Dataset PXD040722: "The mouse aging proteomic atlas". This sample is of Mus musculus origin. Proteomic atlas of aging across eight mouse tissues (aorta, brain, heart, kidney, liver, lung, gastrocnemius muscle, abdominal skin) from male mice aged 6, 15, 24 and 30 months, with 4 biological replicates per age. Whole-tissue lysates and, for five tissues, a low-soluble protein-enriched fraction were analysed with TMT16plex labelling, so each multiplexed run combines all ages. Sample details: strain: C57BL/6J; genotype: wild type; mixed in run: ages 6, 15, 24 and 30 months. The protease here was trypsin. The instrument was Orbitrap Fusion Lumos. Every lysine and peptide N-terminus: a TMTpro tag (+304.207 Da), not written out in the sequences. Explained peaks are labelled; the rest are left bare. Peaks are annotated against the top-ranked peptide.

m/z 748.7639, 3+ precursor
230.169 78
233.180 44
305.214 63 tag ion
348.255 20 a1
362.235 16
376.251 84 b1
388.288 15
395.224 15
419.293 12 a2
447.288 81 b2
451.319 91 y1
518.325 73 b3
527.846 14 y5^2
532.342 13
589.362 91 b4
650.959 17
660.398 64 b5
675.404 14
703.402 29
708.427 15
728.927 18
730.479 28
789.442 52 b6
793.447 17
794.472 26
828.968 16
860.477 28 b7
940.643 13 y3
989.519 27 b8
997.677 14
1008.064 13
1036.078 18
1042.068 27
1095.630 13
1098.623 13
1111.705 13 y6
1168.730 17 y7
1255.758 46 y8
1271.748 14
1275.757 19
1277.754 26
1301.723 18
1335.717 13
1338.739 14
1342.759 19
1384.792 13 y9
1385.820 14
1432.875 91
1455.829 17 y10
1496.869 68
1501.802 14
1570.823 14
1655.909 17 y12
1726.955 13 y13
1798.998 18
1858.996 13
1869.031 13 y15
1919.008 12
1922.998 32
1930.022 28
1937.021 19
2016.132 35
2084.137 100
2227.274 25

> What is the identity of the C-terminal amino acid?
It is lysine (K).

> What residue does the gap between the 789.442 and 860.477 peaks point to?
Peak-to-peak difference 71.035; matches alanine (A), residue mass 71.037.

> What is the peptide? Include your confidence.
- AAAAAEAESGGGGGKK, 99%